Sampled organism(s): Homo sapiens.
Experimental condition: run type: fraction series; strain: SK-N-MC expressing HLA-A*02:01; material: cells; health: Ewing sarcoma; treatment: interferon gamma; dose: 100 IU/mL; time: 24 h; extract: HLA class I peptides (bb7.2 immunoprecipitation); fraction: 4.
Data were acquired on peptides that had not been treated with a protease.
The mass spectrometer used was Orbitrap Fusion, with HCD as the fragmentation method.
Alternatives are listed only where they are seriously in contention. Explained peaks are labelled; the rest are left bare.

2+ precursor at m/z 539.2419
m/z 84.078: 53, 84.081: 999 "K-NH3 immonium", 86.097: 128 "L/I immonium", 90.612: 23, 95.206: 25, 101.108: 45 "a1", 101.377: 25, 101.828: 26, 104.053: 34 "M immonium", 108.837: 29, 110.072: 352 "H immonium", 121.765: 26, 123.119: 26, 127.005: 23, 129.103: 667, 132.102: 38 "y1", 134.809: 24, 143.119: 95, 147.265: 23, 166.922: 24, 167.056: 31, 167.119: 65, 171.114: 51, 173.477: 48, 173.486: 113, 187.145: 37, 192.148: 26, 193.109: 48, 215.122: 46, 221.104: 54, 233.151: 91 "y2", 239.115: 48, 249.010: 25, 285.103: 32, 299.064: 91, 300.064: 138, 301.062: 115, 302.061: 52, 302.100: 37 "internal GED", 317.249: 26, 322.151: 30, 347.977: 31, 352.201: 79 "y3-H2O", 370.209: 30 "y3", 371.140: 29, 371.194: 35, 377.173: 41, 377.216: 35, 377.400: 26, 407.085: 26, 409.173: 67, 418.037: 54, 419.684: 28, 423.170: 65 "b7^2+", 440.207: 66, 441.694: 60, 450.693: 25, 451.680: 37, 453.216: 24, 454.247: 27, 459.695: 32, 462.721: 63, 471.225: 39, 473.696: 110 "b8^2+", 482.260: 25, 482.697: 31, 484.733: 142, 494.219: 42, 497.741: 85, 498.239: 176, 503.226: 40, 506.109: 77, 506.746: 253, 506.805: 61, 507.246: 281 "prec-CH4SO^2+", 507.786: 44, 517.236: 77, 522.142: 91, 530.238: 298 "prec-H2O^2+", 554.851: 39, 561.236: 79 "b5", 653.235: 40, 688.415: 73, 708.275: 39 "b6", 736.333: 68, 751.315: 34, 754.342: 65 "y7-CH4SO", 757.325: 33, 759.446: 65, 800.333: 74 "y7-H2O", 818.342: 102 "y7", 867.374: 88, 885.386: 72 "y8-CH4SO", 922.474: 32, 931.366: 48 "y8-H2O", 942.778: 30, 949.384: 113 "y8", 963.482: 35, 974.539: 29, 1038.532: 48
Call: KMGEDM(+15.99)HTI - 0.99
Modified residues: oxidation on M6
Precursor mass error: +5.7 ppm
Bonds covered: 6 of 8
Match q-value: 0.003
Precursor neutral mass: 1076.469 Da
Order taken from the database: G3-D5